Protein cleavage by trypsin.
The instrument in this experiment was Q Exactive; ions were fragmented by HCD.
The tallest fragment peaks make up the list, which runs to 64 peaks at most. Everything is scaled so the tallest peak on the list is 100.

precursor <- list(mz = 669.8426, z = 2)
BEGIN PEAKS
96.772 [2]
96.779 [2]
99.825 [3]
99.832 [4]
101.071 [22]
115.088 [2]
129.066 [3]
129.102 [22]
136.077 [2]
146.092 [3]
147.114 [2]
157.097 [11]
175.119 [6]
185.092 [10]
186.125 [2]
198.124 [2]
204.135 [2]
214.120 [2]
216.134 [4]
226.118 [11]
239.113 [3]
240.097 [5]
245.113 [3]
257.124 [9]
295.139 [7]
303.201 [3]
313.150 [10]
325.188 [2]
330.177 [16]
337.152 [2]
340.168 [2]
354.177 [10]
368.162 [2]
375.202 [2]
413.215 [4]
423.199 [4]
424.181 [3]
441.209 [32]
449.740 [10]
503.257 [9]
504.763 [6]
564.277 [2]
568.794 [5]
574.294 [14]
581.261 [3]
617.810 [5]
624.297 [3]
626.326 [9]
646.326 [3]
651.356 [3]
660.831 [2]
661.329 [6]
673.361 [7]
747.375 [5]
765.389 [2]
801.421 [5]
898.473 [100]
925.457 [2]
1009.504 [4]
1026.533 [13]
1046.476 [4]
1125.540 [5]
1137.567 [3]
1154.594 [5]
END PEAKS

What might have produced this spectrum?
#1 SPQQPQVAGAAER (very strong, 99%)

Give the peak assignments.
175.12 y1, 375.20 y3, 503.26 y5, 574.29 y6, 673.36 y7, 801.42 y8, 898.47 y9, 449.74 y9^2+, 1026.53 y10, 1154.59 y11, 626.33 y12^2+, 185.09 b2, 313.15 b3, 441.21 b4, 765.39 b7, 1009.50 y10-NH3, 504.76 y10-H2O^2+, 1137.57 y11-NH3, 568.79 y11-H2O^2+, 617.81 y12-NH3^2+, 295.14 b3-H2O, 423.20 b4-H2O, 424.18 b4-NH3, 747.38 b7-H2O, 157.10 a2, 413.22 a4, 660.83 precursor-H2O^2+, 661.33 precursor-NH3^2+, 129.07 internal-AG, 198.12 internal-PQ-CO, 226.12 internal-PQ, 257.12 internal-QQ, 325.19 internal-PQV, 354.18 internal-PQQ, 101.07 immonium Q

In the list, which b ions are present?
b2, b3, b4 and b7.

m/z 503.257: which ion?
The m/z 503.257 peak is y5, meaning the last 5 residues (GAAER), charge 1+.

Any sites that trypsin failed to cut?
The peptide contains none.